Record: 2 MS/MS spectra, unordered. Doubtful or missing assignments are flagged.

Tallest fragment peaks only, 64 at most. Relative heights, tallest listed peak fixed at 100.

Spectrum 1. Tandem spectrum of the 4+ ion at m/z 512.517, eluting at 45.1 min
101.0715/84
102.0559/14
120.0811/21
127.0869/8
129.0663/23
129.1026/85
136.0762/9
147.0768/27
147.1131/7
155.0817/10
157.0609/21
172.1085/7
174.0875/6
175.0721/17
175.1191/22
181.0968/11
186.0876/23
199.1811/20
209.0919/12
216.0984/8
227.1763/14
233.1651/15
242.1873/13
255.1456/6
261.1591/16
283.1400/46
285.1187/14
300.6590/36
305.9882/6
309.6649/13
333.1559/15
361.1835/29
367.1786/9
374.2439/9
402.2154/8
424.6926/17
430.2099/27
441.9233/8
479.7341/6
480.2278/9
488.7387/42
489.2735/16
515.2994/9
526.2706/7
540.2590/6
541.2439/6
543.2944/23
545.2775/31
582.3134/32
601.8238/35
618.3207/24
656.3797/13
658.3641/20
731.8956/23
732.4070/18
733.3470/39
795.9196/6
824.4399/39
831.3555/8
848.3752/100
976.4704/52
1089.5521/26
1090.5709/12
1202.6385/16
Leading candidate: SSQPGQFIIIKN(deam)DEKGER
Assignment confidence: 0.99
Labelled peaks: 101.07 -> imm Q, 102.06 -> imm E, 120.08 -> imm F, 127.09 -> PG-CO internal, 147.08 -> a2, 155.08 -> PG internal, 157.06 -> b2-H2O, 175.07 -> b2, 175.12 -> y1, 181.10 -> y3^2, 186.09 -> GQ internal, 199.18 -> II-CO internal, 216.10 -> SQ internal, 227.18 -> II internal, 233.17 -> FI-CO internal, 242.19 -> IK internal, 261.16 -> FI internal, 283.14 -> QPG internal, 285.12 -> b3-H2O, 300.66 -> y5-H2O^2, 309.66 -> y5^2, 333.16 -> GQF internal, 361.18 -> y3, 367.18 -> y6^2, 374.24 -> FII internal, 424.69 -> y7^2, 430.21 -> PGQF internal, 479.73 -> y8-H2O^2, 480.23 -> y8-NH3^2, 488.74 -> y8^2, 489.27 -> y4, 543.29 -> PGQFI internal, 545.28 -> y9^2, 582.31 -> y15^3, 601.82 -> y10^2, 618.32 -> y5, 656.38 -> PGQFII internal, 658.36 -> y11^2, 731.90 -> y12^2, 733.35 -> y6, 824.44 -> y14^2, 831.36 -> y7-NH3, 848.38 -> y7, 976.47 -> y8, 1089.55 -> y9, 1202.64 -> y10

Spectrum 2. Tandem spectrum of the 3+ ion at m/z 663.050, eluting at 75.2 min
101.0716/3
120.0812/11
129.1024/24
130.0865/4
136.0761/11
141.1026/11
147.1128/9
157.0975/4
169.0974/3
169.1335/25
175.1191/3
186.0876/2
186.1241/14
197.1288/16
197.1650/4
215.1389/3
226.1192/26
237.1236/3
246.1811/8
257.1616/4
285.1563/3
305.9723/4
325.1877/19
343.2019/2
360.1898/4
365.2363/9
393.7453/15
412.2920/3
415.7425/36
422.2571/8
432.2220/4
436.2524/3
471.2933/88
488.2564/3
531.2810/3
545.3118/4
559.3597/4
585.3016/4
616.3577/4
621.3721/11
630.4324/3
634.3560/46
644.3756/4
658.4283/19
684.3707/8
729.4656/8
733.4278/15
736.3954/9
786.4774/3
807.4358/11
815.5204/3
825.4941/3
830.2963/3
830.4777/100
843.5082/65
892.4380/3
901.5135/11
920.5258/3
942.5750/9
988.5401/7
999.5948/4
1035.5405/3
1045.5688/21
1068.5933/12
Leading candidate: (cam)-KILFVAGGVGSAPVYPQVK
Assignment confidence: 0.75
Next best: K(cam)ILFVAGGVGSAPVYPQVK 0.15
Labelled peaks (first sequence): 101.07 -> imm Q, 120.08 -> imm F, 129.10 -> y1-H2O, 130.09 -> y1-NH3, 136.08 -> imm Y, 141.10 -> b2-H2O^2, 147.11 -> y1, 157.10 -> GV internal, 169.10 -> AP internal, 169.13 -> PV-CO internal, 186.09 -> AGG internal, 186.12 -> b1, 197.13 -> PV internal, 226.12 -> PQ internal, 246.18 -> y2, 285.16 -> VAGG internal, 325.19 -> PQV internal, 360.19 -> PVY internal, 365.24 -> b6^2, 393.75 -> b7^2, 412.29 -> b3, 415.74 -> y7^2, 422.26 -> b8^2, 471.29 -> y4, 559.36 -> b4, 585.30 -> PVYPQ internal, 630.43 -> a5, 634.36 -> y5, 658.43 -> b5, 684.37 -> PVYPQV internal, 729.47 -> b6, 733.43 -> y6, 825.49 -> b8-H2O, 830.48 -> y7, 843.51 -> b8, 901.51 -> y8, 942.58 -> b9, 988.54 -> y9, 999.59 -> b10, 1045.57 -> y10

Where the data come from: Origin (species): Clostridioides difficile 630. Recorded for this sample: strain: 630; material: spores; extract: total spore proteins, urea 8 M. Proteins were cut into peptides with trypsin. The spectra come from Q Exactive HF, and fragmentation was by HCD.